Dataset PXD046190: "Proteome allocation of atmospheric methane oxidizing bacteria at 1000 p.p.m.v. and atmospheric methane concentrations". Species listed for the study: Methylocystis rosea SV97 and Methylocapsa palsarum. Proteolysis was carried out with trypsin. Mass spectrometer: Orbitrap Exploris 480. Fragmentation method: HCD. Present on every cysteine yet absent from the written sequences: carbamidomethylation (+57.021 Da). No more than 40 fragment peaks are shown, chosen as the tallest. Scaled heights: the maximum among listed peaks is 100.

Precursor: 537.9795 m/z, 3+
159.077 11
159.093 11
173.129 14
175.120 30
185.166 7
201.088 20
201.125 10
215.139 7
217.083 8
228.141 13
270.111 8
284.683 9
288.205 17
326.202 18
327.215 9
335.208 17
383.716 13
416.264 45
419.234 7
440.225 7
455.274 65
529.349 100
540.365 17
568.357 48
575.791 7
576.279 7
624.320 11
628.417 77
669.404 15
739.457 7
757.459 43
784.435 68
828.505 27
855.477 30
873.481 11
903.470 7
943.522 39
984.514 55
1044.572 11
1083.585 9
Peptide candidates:
  RVAQLTDAEVLQIR, high
Mods: none | Calculated monoisotopic mass: 1610.9104 Da | Backbone bonds with an ion: 11 of 13 | Order not shown by the fragments: R1-A3
Labelled peaks: 175.120 (y1), 201.088 (int AE), 215.139 (int LT), 217.083 (int TD), 228.141 (b4(2+)), 284.683 (b5(2+)), 288.205 (y2), 326.202 (b6-18(2+)), 327.215 (b3), 335.208 (b6(2+)), 383.716 (b7-18(2+)), 416.264 (y3), 419.234 (b8-18(2+)), 455.274 (b4), 529.349 (y4), 540.365 (a5), 568.357 (b5), 628.417 (y5), 669.404 (b6), 757.459 (y6), 784.435 (b7), 828.505 (y7), 855.477 (b8), 943.522 (y8), 984.514 (b9), 1044.572 (y9), 1083.585 (b10)